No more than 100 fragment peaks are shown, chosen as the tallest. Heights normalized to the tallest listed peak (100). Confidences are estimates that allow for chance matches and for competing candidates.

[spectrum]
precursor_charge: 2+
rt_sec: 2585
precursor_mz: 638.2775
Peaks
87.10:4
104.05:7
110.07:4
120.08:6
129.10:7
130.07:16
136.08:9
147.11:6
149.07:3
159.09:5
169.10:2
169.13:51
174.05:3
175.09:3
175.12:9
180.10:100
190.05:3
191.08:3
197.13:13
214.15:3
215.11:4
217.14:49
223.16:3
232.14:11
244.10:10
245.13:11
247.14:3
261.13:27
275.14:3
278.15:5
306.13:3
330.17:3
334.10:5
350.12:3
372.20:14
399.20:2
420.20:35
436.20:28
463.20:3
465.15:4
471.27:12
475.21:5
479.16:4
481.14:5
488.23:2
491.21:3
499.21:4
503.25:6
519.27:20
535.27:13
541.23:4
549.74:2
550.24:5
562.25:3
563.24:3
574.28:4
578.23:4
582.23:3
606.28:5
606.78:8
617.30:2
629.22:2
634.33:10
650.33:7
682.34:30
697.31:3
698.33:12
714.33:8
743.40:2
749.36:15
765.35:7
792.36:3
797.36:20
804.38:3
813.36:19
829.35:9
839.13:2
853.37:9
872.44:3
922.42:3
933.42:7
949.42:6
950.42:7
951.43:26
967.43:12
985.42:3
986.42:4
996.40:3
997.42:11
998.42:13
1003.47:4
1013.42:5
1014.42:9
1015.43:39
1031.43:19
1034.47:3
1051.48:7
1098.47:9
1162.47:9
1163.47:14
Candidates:
1) IMW[Dioxidation]DYVGM[Oxidation]GR: 0.45
2) IM[Oxidation]W[Dioxidation]DYVGMGR: 0.40
Positional isomers that this scan does not fully resolve.
Organism: Prevotella intermedia
Precursor neutral mass: 1274.540 Da
Assigned peaks (first sequence):
mz,ion
175.12,y1
232.14,y2
436.20,y4
535.27,y5
698.33,y6
813.36,y7
1031.43,y8
1162.47,y9
245.13,b2
463.20,b3
578.23,b4
215.11,y2-NH3
372.20,y4-CH4SO
471.27,y5-CH4SO
634.33,y6-CH4SO
749.36,y7-CH4SO
967.43,y8-CH4SO
1013.42,y8-H2O
1098.47,y9-CH4SO
217.14,a2
550.24,a4
606.28,prec-CH4SO(2+)
465.15,int(MW[Dioxidation]D)
104.05,M immonium
136.08,Y immonium
159.09,W immonium

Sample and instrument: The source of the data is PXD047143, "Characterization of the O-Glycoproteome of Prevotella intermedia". Organism(s): Prevotella intermedia ATCC 25611 = DSM 20706. The sample: strain: ATCC 25611. The digesting enzyme was trypsin. Tandem mass spectra were obtained on Orbitrap Fusion Lumos.